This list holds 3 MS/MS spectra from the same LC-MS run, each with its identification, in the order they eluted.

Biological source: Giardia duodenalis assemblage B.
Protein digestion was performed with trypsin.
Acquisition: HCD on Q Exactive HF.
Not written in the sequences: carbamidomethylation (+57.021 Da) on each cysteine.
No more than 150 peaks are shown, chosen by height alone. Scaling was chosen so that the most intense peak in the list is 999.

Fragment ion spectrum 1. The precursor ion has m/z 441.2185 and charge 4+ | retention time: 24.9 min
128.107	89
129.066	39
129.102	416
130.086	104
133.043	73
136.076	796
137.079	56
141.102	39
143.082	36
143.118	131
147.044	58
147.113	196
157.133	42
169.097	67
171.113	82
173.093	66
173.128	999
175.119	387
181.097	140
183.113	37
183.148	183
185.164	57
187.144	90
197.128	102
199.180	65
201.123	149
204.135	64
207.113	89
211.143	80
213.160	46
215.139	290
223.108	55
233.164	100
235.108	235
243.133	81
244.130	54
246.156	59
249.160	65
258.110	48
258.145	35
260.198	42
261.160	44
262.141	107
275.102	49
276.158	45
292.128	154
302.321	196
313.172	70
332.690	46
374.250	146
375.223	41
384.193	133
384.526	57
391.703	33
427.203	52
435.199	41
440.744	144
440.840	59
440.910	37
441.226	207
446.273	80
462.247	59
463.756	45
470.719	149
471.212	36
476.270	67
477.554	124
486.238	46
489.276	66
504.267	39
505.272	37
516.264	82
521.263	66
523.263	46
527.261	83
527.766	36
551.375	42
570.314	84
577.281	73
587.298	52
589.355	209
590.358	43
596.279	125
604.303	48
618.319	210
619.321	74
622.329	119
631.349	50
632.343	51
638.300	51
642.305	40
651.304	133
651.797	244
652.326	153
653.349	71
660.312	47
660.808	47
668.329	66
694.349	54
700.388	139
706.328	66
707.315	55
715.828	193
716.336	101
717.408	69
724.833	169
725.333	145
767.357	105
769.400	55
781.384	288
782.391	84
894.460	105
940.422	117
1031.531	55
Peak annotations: [(133.043, "imm C(cam)"), (136.076, "imm Y"), (137.079, "imm Y 13C"), (173.128, "a2+"), (175.119, "y1+"), (183.113, "b2-H2O+"), (201.123, "b2+"), (246.156, "y2+"), (374.250, "y3+"), (489.276, "y4+"), (516.264, "y8++"), (596.279, "y9++"), (651.304, "y10-H2O++"), (651.797, "y10-NH3++"), (660.312, "y10++"), (660.808, "y10++ 13C"), (715.828, "y11-H2O++"), (716.336, "y11-H2O++ 13C"), (724.833, "y11++"), (725.333, "y11++ 13C"), (781.384, "y6+"), (782.391, "y6+ 13C"), (894.460, "y7+"), (1031.531, "y8+")]
Best hit: SIIEQCHIEYDKAR
Certainty: 98%

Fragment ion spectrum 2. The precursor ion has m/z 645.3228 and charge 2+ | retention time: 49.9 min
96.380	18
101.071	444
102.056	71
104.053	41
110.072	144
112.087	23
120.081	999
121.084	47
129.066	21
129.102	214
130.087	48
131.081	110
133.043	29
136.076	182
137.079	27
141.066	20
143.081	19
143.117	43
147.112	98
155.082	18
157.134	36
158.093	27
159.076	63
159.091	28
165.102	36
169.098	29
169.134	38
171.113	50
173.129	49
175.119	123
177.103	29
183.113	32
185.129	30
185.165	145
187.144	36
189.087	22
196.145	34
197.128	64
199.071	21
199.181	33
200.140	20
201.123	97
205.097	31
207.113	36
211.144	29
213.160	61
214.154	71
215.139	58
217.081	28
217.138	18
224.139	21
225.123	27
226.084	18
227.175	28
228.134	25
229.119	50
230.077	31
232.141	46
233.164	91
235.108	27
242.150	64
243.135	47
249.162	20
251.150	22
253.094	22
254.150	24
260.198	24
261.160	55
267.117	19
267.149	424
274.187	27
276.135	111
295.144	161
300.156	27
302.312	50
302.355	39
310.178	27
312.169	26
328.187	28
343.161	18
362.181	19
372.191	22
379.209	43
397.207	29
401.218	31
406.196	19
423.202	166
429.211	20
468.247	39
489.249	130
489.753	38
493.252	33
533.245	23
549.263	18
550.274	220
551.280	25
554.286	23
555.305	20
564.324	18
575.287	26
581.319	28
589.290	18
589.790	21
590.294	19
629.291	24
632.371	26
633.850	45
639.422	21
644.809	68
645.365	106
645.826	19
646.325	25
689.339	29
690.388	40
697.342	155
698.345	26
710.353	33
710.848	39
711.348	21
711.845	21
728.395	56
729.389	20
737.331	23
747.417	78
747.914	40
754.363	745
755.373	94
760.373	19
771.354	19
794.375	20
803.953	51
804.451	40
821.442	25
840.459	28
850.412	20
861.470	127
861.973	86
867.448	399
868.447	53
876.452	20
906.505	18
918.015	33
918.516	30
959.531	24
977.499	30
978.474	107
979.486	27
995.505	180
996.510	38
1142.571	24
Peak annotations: [(101.071, "imm Q"), (112.087, "imm R-NH3"), (120.081, "imm F"), (121.084, "imm F 13C"), (143.117, "internal LG-CO"), (158.093, "y1-NH3+"), (171.113, "internal LG"), (175.119, "y1+"), (177.103, "internal GF-CO"), (205.097, "internal GF"), (214.154, "internal QL-CO"), (232.141, "y2+"), (242.150, "internal QL"), (267.149, "a2+"), (276.135, "internal FQ"), (295.144, "b2+"), (362.181, "y3-NH3+"), (379.209, "y3+"), (423.202, "b3+"), (493.252, "y4+"), (533.245, "y5-NH3+"), (550.274, "y5+"), (551.280, "y5+ 13C"), (697.342, "y6+"), (698.345, "y6+ 13C"), (737.331, "y7-NH3+"), (754.363, "y7+"), (755.373, "y7+ 13C"), (867.448, "y8+"), (868.447, "y8+ 13C"), (978.474, "y9-NH3+"), (979.486, "y9-NH3+ 13C"), (995.505, "y9+"), (996.510, "y9+ 13C"), (1142.571, "y10+")]
Best hit: FFQLGFGNFGR
Certainty: 99%

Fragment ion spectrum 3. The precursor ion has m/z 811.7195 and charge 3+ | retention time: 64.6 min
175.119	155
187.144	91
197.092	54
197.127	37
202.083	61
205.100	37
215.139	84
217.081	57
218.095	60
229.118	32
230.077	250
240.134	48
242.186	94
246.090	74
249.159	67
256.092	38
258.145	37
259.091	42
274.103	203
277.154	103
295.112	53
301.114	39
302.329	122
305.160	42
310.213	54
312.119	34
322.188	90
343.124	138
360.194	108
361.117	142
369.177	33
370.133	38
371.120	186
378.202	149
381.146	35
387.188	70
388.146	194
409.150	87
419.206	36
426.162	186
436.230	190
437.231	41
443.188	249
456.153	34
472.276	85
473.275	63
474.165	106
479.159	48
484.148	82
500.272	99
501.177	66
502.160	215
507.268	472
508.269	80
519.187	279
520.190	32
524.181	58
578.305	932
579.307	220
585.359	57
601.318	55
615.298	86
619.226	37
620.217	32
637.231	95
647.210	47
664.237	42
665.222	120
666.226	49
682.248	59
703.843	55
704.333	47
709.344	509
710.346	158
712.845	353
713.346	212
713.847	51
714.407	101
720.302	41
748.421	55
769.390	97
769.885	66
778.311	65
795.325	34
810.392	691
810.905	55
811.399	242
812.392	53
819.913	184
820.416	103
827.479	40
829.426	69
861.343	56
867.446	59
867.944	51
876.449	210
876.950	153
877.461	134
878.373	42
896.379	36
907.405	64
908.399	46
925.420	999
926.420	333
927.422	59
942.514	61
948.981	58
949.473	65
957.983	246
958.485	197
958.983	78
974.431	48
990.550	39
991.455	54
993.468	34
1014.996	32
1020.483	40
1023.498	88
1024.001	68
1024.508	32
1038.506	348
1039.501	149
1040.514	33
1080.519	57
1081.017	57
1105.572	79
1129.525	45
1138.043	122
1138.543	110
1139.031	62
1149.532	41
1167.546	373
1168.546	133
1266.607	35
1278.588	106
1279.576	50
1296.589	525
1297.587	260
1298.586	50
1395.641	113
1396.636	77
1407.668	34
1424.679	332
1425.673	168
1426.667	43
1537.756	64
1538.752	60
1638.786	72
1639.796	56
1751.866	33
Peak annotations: [(175.119, "y1+"), (187.144, "internal LT-CO"), (197.127, "internal LT-H2O"), (202.083, "internal DN-CO"), (215.139, "internal LT"), (217.081, "internal DT"), (218.095, "internal NM-CO"), (229.118, "internal ID"), (230.077, "internal DN"), (240.134, "internal KE-H2O"), (242.186, "internal IK"), (246.090, "internal NM"), (249.159, "internal YL-CO"), (256.092, "b3-H2O+"), (258.145, "internal KE"), (259.091, "internal EE"), (274.103, "b3+"), (277.154, "internal YL"), (295.112, "internal MY"), (301.114, "internal ADN"), (305.160, "y2-NH3+"), (322.188, "y2+"), (360.194, "internal YLT-H2O"), (361.117, "internal DNM"), (369.177, "internal KEE-H2O"), (370.133, "b4-H2O+"), (371.120, "b4-NH3+"), (378.202, "internal YLT"), (387.188, "internal KEE"), (388.146, "b4+"), (419.206, "y3-NH3+"), (436.230, "y3+"), (437.231, "y3+ 13C"), (472.276, "internal TIKE"), (500.272, "internal IKEE"), (501.177, "b5-H2O+"), (502.160, "b5-NH3+"), (507.268, "y4+"), (508.269, "y4+ 13C"), (519.187, "b5+"), (520.190, "b5+ 13C"), (524.181, "internal DNMY"), (578.305, "y5+"), (579.307, "y5+ 13C"), (664.237, "b6-H2O+"), (665.222, "b6-NH3+"), (666.226, "b6-NH3+ 13C"), (682.248, "b6+"), (703.843, "y12-H2O++"), (704.333, "y12-NH3++"), (709.344, "y6+"), (710.346, "y6+ 13C"), (712.845, "y12++"), (713.346, "y12++ 13C"), (713.847, "y12++ 13C2"), (769.390, "y13++"), (769.885, "y13++ 13C"), (778.311, "b7-NH3+"), (795.325, "b7+"), (819.913, "y14++"), (820.416, "y14++ 13C"), (867.446, "y15-H2O++"), (867.944, "y15-H2O++ 13C"), (876.449, "y15++"), (876.950, "y15++ 13C"), (878.373, "b8-H2O+"), (896.379, "b8+"), (907.405, "y8-H2O+"), (925.420, "y8+"), (926.420, "y8+ 13C"), (927.422, "y8+ 13C2"), (948.981, "y16-H2O++"), (957.983, "y16++"), (958.485, "y16++ 13C"), (958.983, "y16++ 13C2"), (991.455, "b9-H2O+"), (1014.996, "y17-NH3++"), (1020.483, "y9-H2O+"), (1023.498, "y17++"), (1024.001, "y17++ 13C"), (1024.508, "y17++ 13C2"), (1038.506, "y9+"), (1039.501, "y9+ 13C"), (1080.519, "y18++"), (1081.017, "y18++ 13C"), (1129.525, "y19-NH3++"), (1138.043, "y19++"), (1138.543, "y19++ 13C"), (1149.532, "y10-H2O+"), (1167.546, "y10+"), (1168.546, "y10+ 13C"), (1266.607, "b11+"), (1278.588, "y11-H2O+"), (1296.589, "y11+"), (1297.587, "y11+ 13C"), (1298.586, "y11+ 13C2"), (1395.641, "b12+"), (1396.636, "b12+ 13C"), (1407.668, "y12-NH3+"), (1424.679, "y12+"), (1425.673, "y12+ 13C"), (1426.667, "y12+ 13C2"), (1537.756, "y13+"), (1538.752, "y13+ 13C")]
Best hit: SADNMYLTIKEEIDTMAANFR
Certainty: 99%